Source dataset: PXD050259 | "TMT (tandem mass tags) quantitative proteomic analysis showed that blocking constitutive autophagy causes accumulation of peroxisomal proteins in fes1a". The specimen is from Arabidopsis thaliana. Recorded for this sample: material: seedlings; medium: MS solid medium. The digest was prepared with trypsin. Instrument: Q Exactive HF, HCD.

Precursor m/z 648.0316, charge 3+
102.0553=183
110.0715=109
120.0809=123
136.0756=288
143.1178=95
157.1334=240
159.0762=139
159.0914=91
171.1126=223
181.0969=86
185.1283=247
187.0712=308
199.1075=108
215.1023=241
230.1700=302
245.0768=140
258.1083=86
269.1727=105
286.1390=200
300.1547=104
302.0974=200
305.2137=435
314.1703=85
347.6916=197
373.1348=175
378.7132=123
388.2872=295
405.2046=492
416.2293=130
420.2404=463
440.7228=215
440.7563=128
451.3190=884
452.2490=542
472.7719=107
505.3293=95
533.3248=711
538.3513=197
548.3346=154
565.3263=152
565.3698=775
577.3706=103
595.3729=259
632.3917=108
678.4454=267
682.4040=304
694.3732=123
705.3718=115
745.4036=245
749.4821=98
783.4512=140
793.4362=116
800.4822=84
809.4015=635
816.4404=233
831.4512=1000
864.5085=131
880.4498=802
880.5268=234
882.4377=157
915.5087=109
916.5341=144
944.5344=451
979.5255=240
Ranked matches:
- [TMTpro]-M[Oxidation]IEDAVVDALNK[TMTpro] (99%)
Modified residues: a TMTpro tag on the N-terminus, oxidation on M1 and a TMTpro tag on K12; Mass error: -0.4 ppm; Intensity explained: 28%; Cleavages seen: 7 of 11; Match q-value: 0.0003; Observed mass: 1941.073 Da
Interpreted peaks:
102.0553=183 immonium E
110.0715=109 unknown
120.0809=123 unknown
136.0756=288 unknown
143.1178=95 unknown
157.1334=240 unknown
159.0762=139 unknown
159.0914=91 unknown
171.1126=223 unknown
181.0969=86 unknown
185.1283=247 unknown
187.0712=308 unknown
199.1075=108 unknown
215.1023=241 unknown
230.1700=302 unknown
245.0768=140 unknown
258.1083=86 unknown
269.1727=105 unknown
286.1390=200 int(DAV)
300.1547=104 int(DAL)
302.0974=200 unknown
305.2137=435 intact tag
314.1703=85 int(VVD)
347.6916=197 unknown
373.1348=175 unknown
378.7132=123 unknown
388.2872=295 unknown
405.2046=492 unknown
416.2293=130 unknown
420.2404=463 unknown
440.7228=215 unknown
440.7563=128 unknown
451.3190=884 y1
452.2490=542 b1
472.7719=107 unknown
505.3293=95 unknown
533.3248=711 unknown
538.3513=197 unknown
548.3346=154 y2-NH3
565.3263=152 unknown
565.3698=775 unknown
577.3706=103 unknown
595.3729=259 unknown
632.3917=108 unknown
678.4454=267 y3
682.4040=304 unknown
694.3732=123 b3
705.3718=115 unknown
745.4036=245 b4-CH4SO
749.4821=98 y4
783.4512=140 unknown
793.4362=116 unknown
800.4822=84 unknown
809.4015=635 b4
816.4404=233 b5-CH4SO
831.4512=1000 unknown
864.5085=131 y5
880.4498=802 unknown
880.5268=234 unknown
882.4377=157 unknown
915.5087=109 b6-CH4SO
916.5341=144 unknown
944.5344=451 unknown
979.5255=240 unknown
Probably co-isolated: [TMTpro]-DIPSGGIIALADADVPTSGSK[TMTpro] [z=4] - 533.3248 b2; 538.3513 y2; 595.3729 y3; 682.4040 y4; 783.4512 y5; 831.4512 b6; 944.5344 b7